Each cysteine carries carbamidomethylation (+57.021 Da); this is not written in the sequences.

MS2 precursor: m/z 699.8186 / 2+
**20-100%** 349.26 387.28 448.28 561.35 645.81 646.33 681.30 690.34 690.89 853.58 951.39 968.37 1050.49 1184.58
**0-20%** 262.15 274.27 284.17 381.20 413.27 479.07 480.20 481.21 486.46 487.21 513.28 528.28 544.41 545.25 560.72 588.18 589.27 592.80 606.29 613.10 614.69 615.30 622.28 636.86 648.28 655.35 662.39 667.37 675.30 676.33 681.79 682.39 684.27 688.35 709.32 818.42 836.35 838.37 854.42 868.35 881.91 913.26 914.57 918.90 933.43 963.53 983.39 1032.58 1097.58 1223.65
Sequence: VDSEDYELVSSR, probability 99%
Formula: C58H91N15O25; Calculated monoisotopic mass: 1397.6311 Da; Cleavages seen: 9 of 11; Source protein: EF-hand domain-containing protein (AB1Y20_013257, A0AB34IL36); Measured neutral mass: 1397.623 Da; Residues the ladder does not order: V1-D2, S11-R12
Peak identities: {"262.15": "y2", "274.27": "a3", "284.17": "b3-H2O", "349.26": "y3", "413.27": "b4-H2O", "448.28": "y4", "528.28": "b5-H2O", "544.41": "y5-NH3", "561.35": "y5", "592.80": "y10²⁺", "681.30": "a6", "690.34": "y6", "690.89": "parent-H2O²⁺", "709.32": "b6", "838.37": "b7", "853.58": "y7", "854.42": "y7+i", "933.43": "b8-H2O", "951.39": "b8", "968.37": "y8", "1050.49": "b9", "1097.58": "y9", "1184.58": "y10"}

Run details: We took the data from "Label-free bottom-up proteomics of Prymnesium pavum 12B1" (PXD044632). Sample organism: Prymnesium parvum. The sample: strain: 12B1; material: lyophilized cell pellet; extract: tryptic peptides (urea/SDS lysate). The proteins were cleaved with trypsin. The measurements used Orbitrap Fusion as the mass spectrometer and CID for fragmentation. MS2 resolution: low (0.5 m/z tolerance).